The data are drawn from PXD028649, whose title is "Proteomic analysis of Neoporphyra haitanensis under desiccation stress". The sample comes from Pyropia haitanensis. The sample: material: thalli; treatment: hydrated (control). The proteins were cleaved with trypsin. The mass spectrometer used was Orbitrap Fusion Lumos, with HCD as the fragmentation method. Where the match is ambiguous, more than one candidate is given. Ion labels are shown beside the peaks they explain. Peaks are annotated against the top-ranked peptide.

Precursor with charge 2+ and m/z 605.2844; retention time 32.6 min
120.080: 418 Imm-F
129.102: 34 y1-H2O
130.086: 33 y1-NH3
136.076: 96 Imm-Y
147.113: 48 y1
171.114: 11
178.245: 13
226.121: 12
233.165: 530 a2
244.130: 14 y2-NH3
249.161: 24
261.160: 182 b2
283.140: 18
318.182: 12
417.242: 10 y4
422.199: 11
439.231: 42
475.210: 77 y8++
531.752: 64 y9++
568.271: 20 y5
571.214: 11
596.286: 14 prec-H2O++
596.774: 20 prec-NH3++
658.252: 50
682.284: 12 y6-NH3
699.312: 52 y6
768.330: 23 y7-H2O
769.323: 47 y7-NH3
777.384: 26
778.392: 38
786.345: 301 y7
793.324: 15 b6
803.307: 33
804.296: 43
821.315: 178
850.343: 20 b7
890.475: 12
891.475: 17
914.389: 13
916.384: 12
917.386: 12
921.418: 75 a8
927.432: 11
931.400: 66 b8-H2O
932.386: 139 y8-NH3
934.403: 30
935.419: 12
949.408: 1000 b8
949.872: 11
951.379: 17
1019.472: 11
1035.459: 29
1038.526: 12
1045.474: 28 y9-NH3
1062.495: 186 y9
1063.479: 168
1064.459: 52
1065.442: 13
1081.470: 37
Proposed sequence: FLYSMEGVNK with a sodium ion in place of a proton (+21.982 Da) (unlocalised) (prob. 0.90)
Measured neutral mass: 1208.554 Da